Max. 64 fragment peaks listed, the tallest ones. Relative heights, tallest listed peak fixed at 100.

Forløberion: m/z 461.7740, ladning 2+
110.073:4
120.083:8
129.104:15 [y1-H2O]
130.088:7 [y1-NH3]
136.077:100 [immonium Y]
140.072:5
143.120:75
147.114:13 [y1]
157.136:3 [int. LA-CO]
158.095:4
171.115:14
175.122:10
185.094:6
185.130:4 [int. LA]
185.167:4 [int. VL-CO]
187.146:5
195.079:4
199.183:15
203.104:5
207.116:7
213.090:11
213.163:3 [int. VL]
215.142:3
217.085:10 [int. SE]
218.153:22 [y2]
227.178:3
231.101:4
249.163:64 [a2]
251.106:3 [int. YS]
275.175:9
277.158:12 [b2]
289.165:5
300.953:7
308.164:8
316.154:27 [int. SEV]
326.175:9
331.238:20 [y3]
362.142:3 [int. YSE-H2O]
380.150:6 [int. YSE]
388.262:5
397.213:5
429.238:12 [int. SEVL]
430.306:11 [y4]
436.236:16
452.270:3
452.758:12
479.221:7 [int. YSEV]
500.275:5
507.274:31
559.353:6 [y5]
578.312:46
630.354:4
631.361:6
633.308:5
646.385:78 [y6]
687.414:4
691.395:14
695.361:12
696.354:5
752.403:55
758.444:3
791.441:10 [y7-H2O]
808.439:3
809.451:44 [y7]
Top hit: IYSEVLAK 99%
PTMs: none | Chemical formula: C43H71N9O13 | Calculated mass: 921.5171 Da | Precursor mass error: +17.7 ppm | Explained intensity: 52% | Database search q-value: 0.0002 | Measured neutral mass: 921.533 Da
Probably co-isolated: ETIAAFNR [z=2] - 175.122 y1, 231.101 b2, 289.165 y2, 436.236 y3, 507.274 y4, 578.312 y5, 691.395 y6

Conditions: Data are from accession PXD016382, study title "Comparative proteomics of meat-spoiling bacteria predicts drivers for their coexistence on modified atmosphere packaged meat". Experimental condition: material: bacterial cells; medium: meat simulation medium; time: exponential growth phase. Cleaved with trypsin. Peptides were fragmented with HCD and the spectra were recorded on Q Exactive HF-X.